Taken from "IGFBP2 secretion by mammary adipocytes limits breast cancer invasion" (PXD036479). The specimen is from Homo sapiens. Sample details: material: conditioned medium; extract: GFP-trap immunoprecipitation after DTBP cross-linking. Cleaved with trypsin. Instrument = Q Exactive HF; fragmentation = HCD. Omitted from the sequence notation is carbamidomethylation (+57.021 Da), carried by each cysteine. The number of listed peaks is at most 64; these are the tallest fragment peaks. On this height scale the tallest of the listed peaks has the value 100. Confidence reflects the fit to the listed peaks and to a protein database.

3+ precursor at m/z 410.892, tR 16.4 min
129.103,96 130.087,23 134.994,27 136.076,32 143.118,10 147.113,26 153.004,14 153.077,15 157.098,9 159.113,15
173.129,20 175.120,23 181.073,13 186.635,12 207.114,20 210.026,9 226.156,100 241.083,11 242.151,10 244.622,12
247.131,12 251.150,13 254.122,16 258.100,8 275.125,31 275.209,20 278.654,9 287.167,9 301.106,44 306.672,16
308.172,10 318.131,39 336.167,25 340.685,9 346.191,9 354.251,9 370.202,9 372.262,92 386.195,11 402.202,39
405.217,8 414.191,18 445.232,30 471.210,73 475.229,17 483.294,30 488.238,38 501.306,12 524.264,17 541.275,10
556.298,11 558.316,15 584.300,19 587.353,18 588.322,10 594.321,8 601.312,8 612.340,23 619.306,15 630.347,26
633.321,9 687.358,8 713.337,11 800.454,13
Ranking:
1) [Carbamyl]-HHLGLEEPKK, 0.90
Mods: carbamylation on the N-terminus
Theoretical neutral mass: 1229.6517 Da
Share of listed intensity explained: 40%
Bonds covered: 9 of 9
Source protein: Insulin-like growth factor-binding protein 2 (IGFBP2, P18065)
Position in protein: 208-217
Species: Homo sapiens
Order taken from the database: none
Identified fragments: 129.103 = y1-H2O, 130.087 = y1-NH3, 147.113 = y1, 153.077 = a1, 181.073 = b1, 186.635 = y3 2+, 242.151 = y4-H2O 2+, 244.622 = b4 2+, 275.209 = y2, 306.672 = y5-H2O 2+, 308.172 = int(HLG), 318.131 = b2, 354.251 = y3-H2O, 372.262 = y3, 405.217 = parent-NH3 3+, 483.294 = y4-H2O, 488.238 = b4, 501.306 = y4, 612.340 = y5-H2O, 630.347 = y5, 800.454 = y7